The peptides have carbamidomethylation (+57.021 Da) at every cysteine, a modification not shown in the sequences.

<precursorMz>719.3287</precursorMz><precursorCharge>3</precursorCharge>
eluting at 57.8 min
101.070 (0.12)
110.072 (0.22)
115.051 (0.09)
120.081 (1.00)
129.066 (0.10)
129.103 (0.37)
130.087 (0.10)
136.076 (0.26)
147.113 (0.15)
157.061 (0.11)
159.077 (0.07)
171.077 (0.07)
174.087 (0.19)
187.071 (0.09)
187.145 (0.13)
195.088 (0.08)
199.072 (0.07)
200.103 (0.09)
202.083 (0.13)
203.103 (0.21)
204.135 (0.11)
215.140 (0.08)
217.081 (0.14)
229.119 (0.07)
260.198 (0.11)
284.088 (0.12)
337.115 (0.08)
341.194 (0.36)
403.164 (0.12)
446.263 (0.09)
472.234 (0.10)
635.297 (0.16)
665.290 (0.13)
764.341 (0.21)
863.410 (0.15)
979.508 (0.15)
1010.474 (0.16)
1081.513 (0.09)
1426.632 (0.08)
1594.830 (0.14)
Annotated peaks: 120.08 = immonium F; 129.10 = y1-H2O; 341.19 = y3; 136.08 = immonium Y; 110.07 = immonium H; 764.34 = y6; 174.09 = a2; 1010.47 = y8; 635.30 = y5; 863.41 = y7; 147.11 = y1; 217.08 = internal TD; 202.08 = b2; 101.07 = immonium Q; 204.14 = y2; 130.09 = y1-NH3; 472.23 = y4; 200.10 = internal AQ; 187.07 = internal DA; 1081.51 = y9; 195.09 = internal HG; 1426.63 = y12; 159.08 = internal DA-CO; 229.12 = internal LD; 199.07 = internal TD-H2O
First choice: NSTDAQLDTEAFVEYMHGK (99%)
Mods: none | Formula: C92H138N24O34S | Precursor mass error: +5.3 ppm | Share of listed intensity explained: 73% | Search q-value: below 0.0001 | Measured neutral mass: 2154.964 Da

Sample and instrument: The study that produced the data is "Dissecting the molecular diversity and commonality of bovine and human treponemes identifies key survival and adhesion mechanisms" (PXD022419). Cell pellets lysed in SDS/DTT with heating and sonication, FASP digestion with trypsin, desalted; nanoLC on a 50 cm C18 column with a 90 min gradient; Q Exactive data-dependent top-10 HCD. Sample conditions: material: cell pellet. Protein digestion was performed with trypsin. What were the spectra measured on? Q Exactive.